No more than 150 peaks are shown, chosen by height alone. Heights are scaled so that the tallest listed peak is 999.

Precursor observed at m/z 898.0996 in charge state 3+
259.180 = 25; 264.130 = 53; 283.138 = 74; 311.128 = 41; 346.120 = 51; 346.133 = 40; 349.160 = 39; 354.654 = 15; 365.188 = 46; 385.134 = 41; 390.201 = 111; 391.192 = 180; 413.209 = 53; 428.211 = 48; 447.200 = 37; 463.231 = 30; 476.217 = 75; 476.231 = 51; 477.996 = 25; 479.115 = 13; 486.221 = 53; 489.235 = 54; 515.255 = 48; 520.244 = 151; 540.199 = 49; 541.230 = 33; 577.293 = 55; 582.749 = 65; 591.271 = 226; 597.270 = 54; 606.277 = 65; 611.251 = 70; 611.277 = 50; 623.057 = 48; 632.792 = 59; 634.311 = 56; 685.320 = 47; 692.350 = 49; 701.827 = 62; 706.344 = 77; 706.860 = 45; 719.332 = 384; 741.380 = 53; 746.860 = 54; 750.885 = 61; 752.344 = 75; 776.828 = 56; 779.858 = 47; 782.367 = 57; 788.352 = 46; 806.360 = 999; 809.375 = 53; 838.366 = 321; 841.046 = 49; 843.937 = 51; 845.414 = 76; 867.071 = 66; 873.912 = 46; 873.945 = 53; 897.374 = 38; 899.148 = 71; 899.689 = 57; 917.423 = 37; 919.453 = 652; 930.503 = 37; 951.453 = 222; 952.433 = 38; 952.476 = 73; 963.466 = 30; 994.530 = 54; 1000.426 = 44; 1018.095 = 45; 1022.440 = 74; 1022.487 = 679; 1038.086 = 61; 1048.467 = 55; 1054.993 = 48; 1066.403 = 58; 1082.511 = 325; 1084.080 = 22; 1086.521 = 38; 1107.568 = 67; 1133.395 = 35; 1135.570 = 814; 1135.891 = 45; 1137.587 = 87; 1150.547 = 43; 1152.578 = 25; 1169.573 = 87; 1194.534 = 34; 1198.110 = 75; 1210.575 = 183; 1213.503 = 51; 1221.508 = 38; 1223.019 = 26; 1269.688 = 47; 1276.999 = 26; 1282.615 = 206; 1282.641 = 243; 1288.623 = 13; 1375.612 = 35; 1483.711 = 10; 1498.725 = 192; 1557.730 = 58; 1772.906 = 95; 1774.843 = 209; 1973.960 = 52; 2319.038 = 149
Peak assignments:
391.192 → y3 +DTR
520.244 → y4 +E
591.271 → y5 +A
719.332 → y6 +Q
806.360 → y7 +S
919.453 → y8 +L
1082.511 → y9 +Y
1210.575 → y10 +Q
1557.730 → y13 +FEA
838.366 → b7
951.453 → b8 +I
476.231 → b8++
1022.487 → b9 +A
1135.570 → b10 +L
1282.641 → b11 +F
706.344 → b12++ +E
1973.960 → b17
788.352 → y7-H2O
597.270 → y10-NH3++
632.792 → y11-NH3++
390.201 → int. LFE
428.211 → int. ENIA
476.217 → int. FEAQ
486.221 → int. LEEN
Call: SHQLEENIALFEAQYLSQAEDTR
Assignment confidence: almost certain
Molecular formula: C116H178N32O42
Calculated monoisotopic mass: 2691.2776 Da
Error: -0.2 ppm
Bonds covered: 14 of 22
Protein match: Coiled-coil domain-containing protein 40 (Ccdc40, Q8BI79)
Order not shown by the fragments: S1-N7, D21-R23

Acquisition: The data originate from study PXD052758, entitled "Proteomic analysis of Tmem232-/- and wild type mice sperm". The sample originates from Mus musculus. Sample details: material: sperm from caudal epididymis; time: 8 weeks old; multiplexed genotypes: Tmem232 knockout and wild type. Peptides were generated by digestion with trypsin. Instrument: timsTOF Pro. Fragment peaks have been charge-reduced to 1+ wherever their charge could be determined.